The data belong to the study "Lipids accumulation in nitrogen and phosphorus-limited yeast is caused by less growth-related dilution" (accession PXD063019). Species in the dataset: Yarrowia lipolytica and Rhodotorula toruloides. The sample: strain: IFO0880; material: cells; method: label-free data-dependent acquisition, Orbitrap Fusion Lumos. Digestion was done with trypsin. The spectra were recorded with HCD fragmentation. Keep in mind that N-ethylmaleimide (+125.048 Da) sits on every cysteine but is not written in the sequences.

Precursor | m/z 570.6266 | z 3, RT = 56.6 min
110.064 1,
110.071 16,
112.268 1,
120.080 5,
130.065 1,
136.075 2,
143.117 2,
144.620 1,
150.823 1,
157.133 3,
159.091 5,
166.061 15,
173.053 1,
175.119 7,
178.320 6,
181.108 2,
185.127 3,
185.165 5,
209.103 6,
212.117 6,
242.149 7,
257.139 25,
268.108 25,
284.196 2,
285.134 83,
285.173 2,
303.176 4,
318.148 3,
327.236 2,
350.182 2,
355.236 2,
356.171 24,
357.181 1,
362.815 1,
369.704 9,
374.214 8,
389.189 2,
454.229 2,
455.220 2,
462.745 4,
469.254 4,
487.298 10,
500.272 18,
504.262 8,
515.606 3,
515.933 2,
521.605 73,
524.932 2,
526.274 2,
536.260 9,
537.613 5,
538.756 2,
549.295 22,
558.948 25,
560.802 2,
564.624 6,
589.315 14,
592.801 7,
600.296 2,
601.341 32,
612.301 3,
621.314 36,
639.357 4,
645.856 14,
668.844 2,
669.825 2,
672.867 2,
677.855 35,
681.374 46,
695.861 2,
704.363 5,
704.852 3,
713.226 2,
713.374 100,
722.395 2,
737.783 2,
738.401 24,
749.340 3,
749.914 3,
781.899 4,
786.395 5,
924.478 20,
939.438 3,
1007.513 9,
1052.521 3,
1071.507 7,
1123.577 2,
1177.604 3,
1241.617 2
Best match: FHALGIM[Oxidation]WHNLAQR
Probability: 0.99
Mods: oxidation on M7 | Formula: C78H116N24O18S | Mass error: -2.4 ppm | Explained intensity: 80% | Precursor neutral mass: 1708.858 Da
Marked peaks: y1 = 175.119; y2 = 303.176; y3 = 374.214; y4 = 487.298; y5 = 601.341; y6 = 738.401; y6++ = 369.704; y7 = 924.478; y7++ = 462.745; y8 = 1071.507; y8++ = 536.260; y9++ = 592.801; y10 = 1241.617; y10++ = 621.314; y11++ = 677.855; y12++ = 713.374; y13++ = 781.899; y13+++ = 521.605; b2 = 285.134; b3 = 356.171; b4 = 469.254; b5 = 526.274; b6 = 639.357; b7 = 786.395; y7-NH3++ = 454.229; y8-CH4SO = 1007.513; y8-CH4SO++ = 504.262; y9-CH4SO++ = 560.802; y10-CH4SO++ = 589.315; y11-CH4SO++ = 645.856; y12-CH4SO++ = 681.374; b7-CH4SO = 722.395; a2 = 257.139; precursor-CH4SO+++ = 549.295; precursor-H2O+++ = 564.624; internal AL-CO = 157.133; internal HA-CO = 181.108; internal AL = 185.127; internal HA = 209.103; internal ALG = 242.149; internal LGI = 284.196; internal GIM[Oxidation] = 318.148; internal ALGI = 355.236; Imm-H = 110.071; Imm-F = 120.080; Imm-W = 159.091